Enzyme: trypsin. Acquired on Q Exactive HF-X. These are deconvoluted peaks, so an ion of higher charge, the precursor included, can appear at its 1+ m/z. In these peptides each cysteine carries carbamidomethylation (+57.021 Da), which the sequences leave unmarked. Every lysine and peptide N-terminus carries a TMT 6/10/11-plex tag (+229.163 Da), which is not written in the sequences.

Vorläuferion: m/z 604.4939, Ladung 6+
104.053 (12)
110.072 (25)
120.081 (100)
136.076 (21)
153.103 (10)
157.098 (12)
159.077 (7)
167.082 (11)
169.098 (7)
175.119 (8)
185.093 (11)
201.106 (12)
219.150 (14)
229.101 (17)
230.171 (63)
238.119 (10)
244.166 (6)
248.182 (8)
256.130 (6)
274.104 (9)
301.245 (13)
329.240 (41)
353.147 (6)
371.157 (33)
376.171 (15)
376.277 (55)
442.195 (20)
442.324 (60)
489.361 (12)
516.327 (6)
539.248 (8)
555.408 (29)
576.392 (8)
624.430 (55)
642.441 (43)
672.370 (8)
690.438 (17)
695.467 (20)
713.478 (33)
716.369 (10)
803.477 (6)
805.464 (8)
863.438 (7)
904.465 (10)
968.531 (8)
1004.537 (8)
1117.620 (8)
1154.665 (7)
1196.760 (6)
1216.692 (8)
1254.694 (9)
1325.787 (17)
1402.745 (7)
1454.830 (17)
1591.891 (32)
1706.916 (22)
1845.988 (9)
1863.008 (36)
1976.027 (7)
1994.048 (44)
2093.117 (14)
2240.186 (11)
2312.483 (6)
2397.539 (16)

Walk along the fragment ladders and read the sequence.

The precursor at m/z 604.4939, charge 6+, has a neutral mass of 3620.920 Da.

y series from the C-terminal end, starting value H2O + H+ (19.018):
y1 376.277: +357.259 = K(+229.16)
y2 489.361: +113.084 = L/I
y3 576.392: +87.031 = S
y4 690.438: +114.046 = N
y5 805.464: +115.026 = D
y6 968.531: +163.067 = Y
y7 1325.787: +357.256 = K(+229.16)
y8 1454.830: +129.043 = E
y9 1591.891: +137.061 = H
y10 1706.916: +115.025 = a mass that would fit D
y ion 1863.008: +156.092 = possibly R, or G + V
y ion 1994.048: +131.040 = M
y ion 2093.117: +99.069 = V
y ion 2240.186: +147.069 = F
Gap between the last y ion and the whole peptide (MH+): 1381.74 = a gap that this step does not resolve

Reading the b ions from the N-terminus, with a proton (1.007) as the start:
b1 329.240: +328.233 = V with the terminal +229.16
b2 442.324: +113.084 = L/I
b3 555.408: +113.084 = L/I
b4 642.441: +87.033 = S
b5 713.478: +71.037 = A
b ion 1154.665: +441.187 = a gap that this step does not resolve

Between the cleavages of b 1154.665 and y 2240.186, by the precursor mass: 228.08 = possibly M + P, or N + N

Together the steps give VLLSA[441.187 Da][228.08 Da]FVM[156.092 Da][115.025 Da]HEKYDNSLK, with each open stretch written as its mass. Leu and Ile weigh the same, so both are written L.

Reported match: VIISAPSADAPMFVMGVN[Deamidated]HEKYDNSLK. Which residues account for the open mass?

441.187 = PSADA (calculated 441.186)
228.08 = PM (calculated 228.093)
156.092 = GV (calculated 156.090)
115.025 = N[Deamidated] (calculated 115.027)
Whole peptide: calculated 3620.919 Da, measured 3620.920.

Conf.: 95%
Ion assignments: [(104.053, "Imm-M"), (110.072, "Imm-H"), (120.081, "Imm-F"), (136.076, "Imm-Y"), (157.098, "int GV"), (159.077, "int SA"), (167.082, "int PS-H2O"), (169.098, "int AP"), (185.093, "int PS"), (201.106, "int PM-CO"), (229.101, "int PM"), (230.171, "whole tag"), (238.119, "int SAP-H2O"), (256.130, "int SAP"), (274.104, "int SAD"), (301.245, "a1"), (329.240, "b1"), (371.157, "int PSAD"), (376.171, "int PMF"), (376.277, "y1"), (442.195, "int PSADA"), (442.324, "b2"), (489.361, "y2"), (539.248, "int PSADAP"), (555.408, "b3"), (576.392, "y3"), (624.430, "b4-H2O"), (642.441, "b4"), (690.438, "y4"), (695.467, "b5-H2O"), (713.478, "b5"), (805.464, "y5"), (968.531, "y6"), (1154.665, "b10"), (1325.787, "y7"), (1454.830, "y8"), (1591.891, "y9"), (1706.916, "y10"), (1845.988, "y12-NH3"), (1863.008, "y12"), (1976.027, "y13-H2O"), (1994.048, "y13"), (2093.117, "y14"), (2240.186, "y15")]